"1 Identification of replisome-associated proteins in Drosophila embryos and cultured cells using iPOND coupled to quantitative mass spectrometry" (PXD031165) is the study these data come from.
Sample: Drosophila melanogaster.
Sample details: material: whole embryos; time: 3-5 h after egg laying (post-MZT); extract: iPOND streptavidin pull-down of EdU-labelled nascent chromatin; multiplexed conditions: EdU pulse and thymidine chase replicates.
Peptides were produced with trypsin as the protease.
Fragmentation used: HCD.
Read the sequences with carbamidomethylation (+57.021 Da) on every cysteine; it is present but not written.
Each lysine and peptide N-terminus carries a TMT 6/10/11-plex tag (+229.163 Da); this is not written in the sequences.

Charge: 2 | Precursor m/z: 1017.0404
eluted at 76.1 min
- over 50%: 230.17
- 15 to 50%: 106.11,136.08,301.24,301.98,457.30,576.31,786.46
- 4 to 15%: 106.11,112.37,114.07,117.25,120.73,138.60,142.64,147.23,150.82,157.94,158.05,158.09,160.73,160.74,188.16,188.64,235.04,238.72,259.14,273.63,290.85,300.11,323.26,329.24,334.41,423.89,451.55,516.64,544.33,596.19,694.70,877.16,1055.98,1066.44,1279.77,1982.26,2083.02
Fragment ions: 576.31 = y6; 329.24 = b1; 457.30 = b2; 544.33 = b3; 786.46 = b5; 158.09 = y1-NH3; 259.14 = y2-NH3; 301.24 = a1; 230.17 = intact tag
ID: VQSLEVGIAESDASAATR
Probability: 90%
Cleavages seen: 5 of 17
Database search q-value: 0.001
Neutral mass: 2032.066 Da
Stretches of unproven order: L4-E5, V6-D12, A13-R18